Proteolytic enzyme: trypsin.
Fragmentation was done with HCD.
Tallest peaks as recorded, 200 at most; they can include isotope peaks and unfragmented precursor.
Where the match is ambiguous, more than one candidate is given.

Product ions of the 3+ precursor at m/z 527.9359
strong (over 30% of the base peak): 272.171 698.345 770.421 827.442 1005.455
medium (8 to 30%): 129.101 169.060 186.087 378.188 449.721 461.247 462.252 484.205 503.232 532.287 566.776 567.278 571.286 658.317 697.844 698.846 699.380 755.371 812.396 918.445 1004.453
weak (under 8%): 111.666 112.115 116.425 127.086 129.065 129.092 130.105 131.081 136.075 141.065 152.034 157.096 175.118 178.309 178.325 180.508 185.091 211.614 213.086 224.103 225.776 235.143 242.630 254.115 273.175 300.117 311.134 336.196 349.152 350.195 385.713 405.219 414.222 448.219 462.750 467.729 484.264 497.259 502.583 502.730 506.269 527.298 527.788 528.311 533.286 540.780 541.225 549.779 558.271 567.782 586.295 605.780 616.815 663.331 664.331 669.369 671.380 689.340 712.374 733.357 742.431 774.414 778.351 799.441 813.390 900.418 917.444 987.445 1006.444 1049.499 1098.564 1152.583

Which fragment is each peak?
y1 +R 175.118, y2 +P 272.171, y4++ +PD 242.630, y5 +S 571.286, y6 +S 658.317, y7 +P 755.371, y7++ 378.188, y8 +G 812.396, y14++ 712.374, b6 586.295, b7 +L 699.380, b7++ 350.195, b8 +A 770.421, b8++ 385.713, b9 +G 827.442, b9++ 414.222, b11++ +PS 506.269, b12 +S 1098.564, b12++ 549.779, b2-H2O 141.065, b9-H2O++ 405.219, b11-H2O++ 497.259, b12-H2O++ 540.780, a2 131.081, a9 799.441, AG internal 129.065, PS-CO internal 157.096, PS internal 185.091, PD internal 213.086, PSSPD internal 484.205, y2 iso1 273.175

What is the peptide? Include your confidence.
SASRPSLAGPSSPDPR
How sure: 0.99
Runners-up: -
Probably mixed in: GQYVKPEDMAGTQR [z=3] - b2 186.087, b3 349.152, b4 448.219, y4 461.247, y5 532.287, y6 663.331, y7 778.351, b8 917.444, y9 1004.453